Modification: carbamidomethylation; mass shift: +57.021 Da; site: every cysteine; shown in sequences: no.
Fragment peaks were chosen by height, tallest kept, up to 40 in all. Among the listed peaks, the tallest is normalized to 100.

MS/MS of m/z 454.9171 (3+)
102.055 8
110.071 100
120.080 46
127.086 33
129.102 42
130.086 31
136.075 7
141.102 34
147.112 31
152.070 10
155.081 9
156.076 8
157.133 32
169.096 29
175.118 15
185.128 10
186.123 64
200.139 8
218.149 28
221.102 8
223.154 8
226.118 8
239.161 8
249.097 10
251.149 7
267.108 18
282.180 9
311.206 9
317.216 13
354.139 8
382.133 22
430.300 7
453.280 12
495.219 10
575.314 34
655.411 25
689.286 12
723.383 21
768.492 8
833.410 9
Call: NVN(+0.98)EHIGPALVAK (prob. 0.90); alternatively N(+0.98)VNEHIGPALVAK (prob. 0.05)
Positional isomers that this scan does not fully resolve.
Mods: deamidation on N3 | Formula: C60H99N17O19 | Mass error: -0.6 ppm | Explained intensity: 80% | Residues the ladder does not order: N1-V2, N3-E4, G7-A9
Identified fragments, taking the likeliest candidate: y1 = 147.112 | y2 = 218.149 | y3 = 317.216 | y4 = 430.300 | y7 = 655.411 | y8 = 768.492 | y9^2 = 453.280 | y11^2 = 575.314 | y1-H2O = 129.102 | y1-NH3 = 130.086 | y2-H2O = 200.139 | a2 = 186.123 | internal-GP-CO = 127.086 | internal-PA-CO = 141.102 | internal-GP = 155.081 | internal-AL-CO = 157.133 | internal-PA = 169.096 | internal-AL = 185.128 | internal-HI-CO = 223.154 | internal-GPA = 226.118 | internal-EH-H2O = 249.097 | internal-HI = 251.149 | internal-EH = 267.108 | internal-PAL = 282.180 | internal-N(+0.98)EH = 382.133 | internal-N(+0.98)EHI = 495.219 | E immonium = 102.055 | H immonium = 110.071

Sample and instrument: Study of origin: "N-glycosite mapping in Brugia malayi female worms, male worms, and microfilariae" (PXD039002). This one is from Brugia malayi. Sample details: material: whole worms; time: adult male; treatment: PNGase F deglycosylation in 18O water; extract: total tryptic peptides (no enrichment). The peptides result from digestion with trypsin. Acquisition was done on Q Exactive.